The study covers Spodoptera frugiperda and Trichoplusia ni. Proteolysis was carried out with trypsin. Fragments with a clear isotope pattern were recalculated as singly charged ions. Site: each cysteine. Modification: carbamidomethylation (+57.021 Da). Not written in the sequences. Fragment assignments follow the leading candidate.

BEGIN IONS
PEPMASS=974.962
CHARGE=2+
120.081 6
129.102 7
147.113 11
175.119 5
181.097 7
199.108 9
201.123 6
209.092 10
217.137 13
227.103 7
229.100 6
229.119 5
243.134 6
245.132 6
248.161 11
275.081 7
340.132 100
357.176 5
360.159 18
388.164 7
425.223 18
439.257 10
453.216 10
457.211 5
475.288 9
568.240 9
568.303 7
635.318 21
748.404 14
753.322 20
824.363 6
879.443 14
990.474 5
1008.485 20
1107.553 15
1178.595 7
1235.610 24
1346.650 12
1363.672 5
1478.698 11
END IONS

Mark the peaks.
147.113 y(1) +K
248.161 y(2) +T
475.288 y(4) +NL
635.318 y(5) +C
748.404 y(6) +L
879.443 y(7) +M
1008.485 y(8) +E
1107.553 y(9) +V
1178.595 y(10) +A
1235.610 y(11) +G
1363.672 y(12) +Q
1478.698 y(13) +D
227.103 b(2) +EP
129.102 y(1)-H2O
990.474 y(8)-H2O
1346.650 y(12)-NH3
209.092 b(2)-H2O
340.132 b(3)-H2O
453.216 b(4)-H2O
568.240 b(5)-H2O
753.322 b(7)-H2O
824.363 b(8)-H2O
199.108 a(2)
201.123 internal LD-CO
217.137 internal ML-CO
229.100 internal PM
229.119 internal LD
245.132 internal ML
275.081 internal CN
357.176 internal LDQ
360.159 internal MLD
388.164 internal LCN
457.211 internal PMLD

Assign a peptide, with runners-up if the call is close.
EPMLDQGAVEMLCNLTK - firm